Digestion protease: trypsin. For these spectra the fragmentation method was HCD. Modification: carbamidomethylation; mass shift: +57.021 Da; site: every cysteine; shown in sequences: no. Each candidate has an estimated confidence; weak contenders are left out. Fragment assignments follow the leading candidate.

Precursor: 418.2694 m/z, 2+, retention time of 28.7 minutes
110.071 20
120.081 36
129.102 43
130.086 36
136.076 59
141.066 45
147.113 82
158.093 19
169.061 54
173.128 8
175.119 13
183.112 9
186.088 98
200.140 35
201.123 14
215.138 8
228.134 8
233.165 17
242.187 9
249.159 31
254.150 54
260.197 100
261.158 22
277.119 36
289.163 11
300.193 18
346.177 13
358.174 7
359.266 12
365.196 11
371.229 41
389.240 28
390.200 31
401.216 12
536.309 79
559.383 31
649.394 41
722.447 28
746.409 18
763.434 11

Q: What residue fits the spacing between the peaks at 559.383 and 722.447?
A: A gap of 163.064 fits tyrosine (Y), residue mass 163.063.

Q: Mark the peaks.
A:
  147.11 y1
  260.20 y2
  359.27 y3
  559.38 y5
  722.45 y6
  129.10 y1-H2O
  130.09 y1-NH3
  242.19 y2-H2O
  346.18 b3-H2O
  249.16 a2
  300.19 int SIV
  136.08 imm(Y)

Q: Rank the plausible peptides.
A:
- IYSIVLK: 99%
Probable second peptide in the scan: ANIFEIK (2+, m/z 417.74): b2 186.09, y3 389.24, y4 536.31, y5 649.39, y6 763.43